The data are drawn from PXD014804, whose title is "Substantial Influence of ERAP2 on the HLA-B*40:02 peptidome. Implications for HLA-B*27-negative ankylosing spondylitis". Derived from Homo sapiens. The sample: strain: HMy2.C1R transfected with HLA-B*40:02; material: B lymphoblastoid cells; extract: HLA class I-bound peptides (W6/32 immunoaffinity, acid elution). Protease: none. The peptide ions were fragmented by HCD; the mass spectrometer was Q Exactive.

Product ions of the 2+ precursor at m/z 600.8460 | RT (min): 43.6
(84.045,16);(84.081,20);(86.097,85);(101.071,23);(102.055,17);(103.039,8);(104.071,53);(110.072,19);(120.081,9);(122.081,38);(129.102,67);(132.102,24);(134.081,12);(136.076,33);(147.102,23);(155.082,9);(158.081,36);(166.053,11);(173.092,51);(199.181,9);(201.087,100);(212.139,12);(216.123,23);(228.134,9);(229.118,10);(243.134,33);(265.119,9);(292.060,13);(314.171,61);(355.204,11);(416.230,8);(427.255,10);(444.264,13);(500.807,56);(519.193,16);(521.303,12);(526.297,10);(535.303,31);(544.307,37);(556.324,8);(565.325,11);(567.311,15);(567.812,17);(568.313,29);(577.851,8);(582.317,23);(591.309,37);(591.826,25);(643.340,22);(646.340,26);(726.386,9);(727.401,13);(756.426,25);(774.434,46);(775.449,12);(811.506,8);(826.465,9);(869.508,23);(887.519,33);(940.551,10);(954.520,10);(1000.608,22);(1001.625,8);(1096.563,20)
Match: AELLKKQEEL
Posterior probability: 99%
Modified residues: none
Cleavages seen: 8 of 9
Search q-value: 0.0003
Neutral mass: 1199.677 Da
Residues the ladder does not order: K6-Q7
Ions assigned: 84.05 (imm(E-H2O)), 84.08 (imm(K-NH3)), 86.10 (imm(L/I)), 101.07 (imm(Q)), 102.06 (imm(E)), 132.10 (y1), 173.09 (a2), 201.09 (b2), 243.13 (y2-H2O), 314.17 (b3), 427.26 (b4), 444.26 (y7^2), 500.81 (y8^2), 526.30 (b9-H2O^2), 535.30 (b9^2), 556.32 (y9-H2O^2), 565.33 (y9^2), 646.34 (y5), 756.43 (y6-H2O), 774.43 (y6), 811.51 (b7), 869.51 (y7-H2O), 887.52 (y7), 940.55 (b8), 1000.61 (y8)